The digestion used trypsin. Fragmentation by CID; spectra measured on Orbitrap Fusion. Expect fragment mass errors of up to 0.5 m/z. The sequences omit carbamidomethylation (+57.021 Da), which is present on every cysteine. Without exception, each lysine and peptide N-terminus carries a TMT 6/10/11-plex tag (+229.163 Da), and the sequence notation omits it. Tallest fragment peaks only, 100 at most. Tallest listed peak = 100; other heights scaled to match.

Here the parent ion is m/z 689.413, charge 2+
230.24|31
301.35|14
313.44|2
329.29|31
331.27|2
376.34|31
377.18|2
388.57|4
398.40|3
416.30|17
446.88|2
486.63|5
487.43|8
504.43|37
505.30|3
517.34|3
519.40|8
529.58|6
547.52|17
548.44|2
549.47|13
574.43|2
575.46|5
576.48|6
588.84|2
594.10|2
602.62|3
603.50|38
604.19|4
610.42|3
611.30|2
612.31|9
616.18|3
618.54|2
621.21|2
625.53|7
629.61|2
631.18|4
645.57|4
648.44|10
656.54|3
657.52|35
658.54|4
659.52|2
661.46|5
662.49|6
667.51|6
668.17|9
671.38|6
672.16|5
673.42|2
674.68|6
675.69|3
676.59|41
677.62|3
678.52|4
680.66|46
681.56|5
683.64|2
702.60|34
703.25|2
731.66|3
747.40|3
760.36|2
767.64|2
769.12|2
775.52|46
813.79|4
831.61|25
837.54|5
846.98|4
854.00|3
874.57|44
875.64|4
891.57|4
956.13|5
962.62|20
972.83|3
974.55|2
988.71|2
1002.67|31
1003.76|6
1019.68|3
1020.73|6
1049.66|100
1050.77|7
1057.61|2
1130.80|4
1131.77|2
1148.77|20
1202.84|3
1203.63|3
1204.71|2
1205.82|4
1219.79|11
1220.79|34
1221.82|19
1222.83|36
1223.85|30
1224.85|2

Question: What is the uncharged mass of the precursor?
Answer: Multiplying (m/z − 1.00728) by 2 gives a neutral mass of 1376.811 Da.

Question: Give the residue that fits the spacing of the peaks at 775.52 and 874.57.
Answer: The match is valine (V): gap 99.05, residue mass 99.07.

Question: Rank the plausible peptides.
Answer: VSMEVVQK (near certain)

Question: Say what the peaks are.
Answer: y1 (376.34); y2 (504.43); y3 (603.50); y4 (702.60); y5 (831.61); y6 (962.62); y7 (1049.66); b1 (329.29); b2 (416.30); b3 (547.52); b4 (676.59); b5 (775.52); b6 (874.57); b7 (1002.67); y2-NH3 (487.43); b2-H2O (398.40); a1 (301.35); a3 (519.40); a4 (648.44); precursor-H2O++ (680.66); y1 isotope (377.18); y2 isotope (505.30); b3 isotope (548.44); b4 isotope (677.62); b6 isotope (875.64); b7 isotope (1003.76); y7 isotope (1050.77)

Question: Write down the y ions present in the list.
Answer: y1, y2, y3, y4, y5, y6 and y7.

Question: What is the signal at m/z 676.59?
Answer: The ion observed at m/z 676.59 is b4. It represents the first 4 residues (VSME), charge 1+.

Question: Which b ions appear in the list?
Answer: b1, b2, b3, b4, b5, b6 and b7.

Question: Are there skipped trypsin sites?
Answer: There are none.